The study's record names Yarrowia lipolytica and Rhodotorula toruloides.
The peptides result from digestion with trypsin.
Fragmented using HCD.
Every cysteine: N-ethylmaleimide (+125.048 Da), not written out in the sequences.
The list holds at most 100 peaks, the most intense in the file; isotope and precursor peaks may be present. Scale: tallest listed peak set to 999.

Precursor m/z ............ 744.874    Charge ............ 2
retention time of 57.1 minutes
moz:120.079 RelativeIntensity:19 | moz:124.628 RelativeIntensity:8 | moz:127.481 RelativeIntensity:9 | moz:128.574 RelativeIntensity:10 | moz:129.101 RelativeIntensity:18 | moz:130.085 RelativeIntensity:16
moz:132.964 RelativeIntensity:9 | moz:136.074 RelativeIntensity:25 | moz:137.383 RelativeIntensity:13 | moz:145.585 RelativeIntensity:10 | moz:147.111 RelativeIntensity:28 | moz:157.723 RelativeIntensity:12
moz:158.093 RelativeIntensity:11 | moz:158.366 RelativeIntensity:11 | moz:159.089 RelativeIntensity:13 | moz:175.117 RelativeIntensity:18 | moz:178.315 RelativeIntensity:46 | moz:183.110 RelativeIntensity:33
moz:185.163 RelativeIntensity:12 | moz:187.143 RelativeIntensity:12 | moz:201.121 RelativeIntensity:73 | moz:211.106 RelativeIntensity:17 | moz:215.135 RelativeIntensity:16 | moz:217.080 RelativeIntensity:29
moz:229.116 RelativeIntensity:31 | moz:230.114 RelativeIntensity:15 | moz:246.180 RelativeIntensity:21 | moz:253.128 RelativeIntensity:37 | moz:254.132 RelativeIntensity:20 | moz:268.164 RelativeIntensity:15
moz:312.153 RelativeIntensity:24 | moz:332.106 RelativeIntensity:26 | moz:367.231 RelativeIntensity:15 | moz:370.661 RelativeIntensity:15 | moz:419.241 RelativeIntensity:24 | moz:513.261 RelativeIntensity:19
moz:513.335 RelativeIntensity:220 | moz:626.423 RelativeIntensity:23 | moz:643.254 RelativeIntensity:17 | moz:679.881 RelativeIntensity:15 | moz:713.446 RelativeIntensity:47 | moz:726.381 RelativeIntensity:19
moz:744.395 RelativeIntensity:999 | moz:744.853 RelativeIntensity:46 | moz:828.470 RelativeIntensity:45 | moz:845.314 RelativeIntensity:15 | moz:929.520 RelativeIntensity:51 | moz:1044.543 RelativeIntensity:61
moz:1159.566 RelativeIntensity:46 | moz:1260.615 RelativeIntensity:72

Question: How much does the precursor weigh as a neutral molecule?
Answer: Evaluating 2 × (m/z − 1.00728) gives 1487.733 Da.

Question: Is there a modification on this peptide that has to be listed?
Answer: No, none.

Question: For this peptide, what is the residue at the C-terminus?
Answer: Lysine [K].

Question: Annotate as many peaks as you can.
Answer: {"129.101": "y1-H2O", "130.085": "y1-NH3", "147.111": "y1", "201.121": "a2", "211.106": "b2-H2O", "217.080": "internal TD", "229.116": "b2", "246.180": "y2", "268.164": "internal IPG", "312.153": "b3-H2O", "332.106": "internal TDD", "367.231": "internal PGLV", "513.335": "y5", "626.423": "y6", "643.254": "b6-H2O", "713.446": "y7", "828.470": "y8", "845.314": "b8-H2O", "929.520": "y9", "1044.543": "y10", "1159.566": "y11", "1260.615": "y12"}

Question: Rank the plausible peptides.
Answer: EVTDDTDSIPGLVK (99%)

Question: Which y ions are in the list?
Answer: y1, y2, y5, y6, y7, y8, y9, y10, y11 and y12.

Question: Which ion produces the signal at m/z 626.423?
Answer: m/z 626.423: y6, the last 6 residues (IPGLVK), charge 1+.

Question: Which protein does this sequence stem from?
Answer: RHTO0S14e03356g1_1 (RHTO0S_14e03356g, A0A061BBU2, Rhodotorula toruloides), residues 84 to 97 (shared; other genes: 2).